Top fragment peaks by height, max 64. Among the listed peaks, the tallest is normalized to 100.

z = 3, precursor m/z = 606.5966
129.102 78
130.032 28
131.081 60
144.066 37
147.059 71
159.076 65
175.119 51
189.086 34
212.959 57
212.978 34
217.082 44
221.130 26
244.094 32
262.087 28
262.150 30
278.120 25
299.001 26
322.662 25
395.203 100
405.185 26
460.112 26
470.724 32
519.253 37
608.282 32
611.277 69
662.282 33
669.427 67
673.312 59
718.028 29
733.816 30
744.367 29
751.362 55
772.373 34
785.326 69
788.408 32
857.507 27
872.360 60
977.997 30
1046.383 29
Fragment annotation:
y1	175.119
a2	189.086
b2	217.082
y3	395.203
y5	611.277
b6	673.312
b7	772.373
y6	785.326
y7	872.360
Sequence: DTDNKVVC[+71.0371]SC[+71.0371]TDGYR
Est. probability: 99%
Modifications: propionamide on C8 and propionamide on C10
Formula: C72H116N22O29S2
Bonds covered: 8 of 14
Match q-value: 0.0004
Protein match: Coagulation factor IX (F9, P00741)
Protein positions: 148-162
Taxon: Bos taurus

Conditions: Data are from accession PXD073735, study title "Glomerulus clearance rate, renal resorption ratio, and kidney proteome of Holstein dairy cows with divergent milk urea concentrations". Organism: Bos taurus. Sample conditions: strain: German Holstein; material: kidney cortex and medulla; medium: total mixed ration, 15% crude protein. The protease here was trypsin. Instrument: Q Exactive HF.